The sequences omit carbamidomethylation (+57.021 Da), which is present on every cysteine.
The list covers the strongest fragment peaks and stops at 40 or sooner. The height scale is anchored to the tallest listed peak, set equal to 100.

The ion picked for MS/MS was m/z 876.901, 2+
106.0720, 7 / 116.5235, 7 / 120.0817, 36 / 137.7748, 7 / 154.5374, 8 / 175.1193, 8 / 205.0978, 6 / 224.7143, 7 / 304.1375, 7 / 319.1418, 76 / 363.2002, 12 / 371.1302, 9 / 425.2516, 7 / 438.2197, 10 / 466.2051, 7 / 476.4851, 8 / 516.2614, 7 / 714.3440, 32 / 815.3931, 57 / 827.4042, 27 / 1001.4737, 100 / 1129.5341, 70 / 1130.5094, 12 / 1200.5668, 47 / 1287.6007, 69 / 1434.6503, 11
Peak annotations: 175.1193 y1 | 363.2002 y3 | 714.3440 y6 | 815.3931 y7 | 1001.4737 y8 | 1129.5341 y9 | 1200.5668 y10 | 1287.6007 y11 | 205.0978 b2 | 319.1418 b3 | 466.2051 b4 | 120.0817 immonium F
Suggested sequence: FGNFSAQWTSTYTSR
Match probability: 99%
Modified residues: none
Molecular formula: C79H109N21O25
Calculated mass: 1751.7903 Da
Bond coverage: 10 of 14
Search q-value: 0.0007
Order not fixed by the main ion series: F1-G2, S10-Y12, T13-S14

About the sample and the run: Cleaved with trypsin. Data were collected with HCD fragmentation on Q Exactive.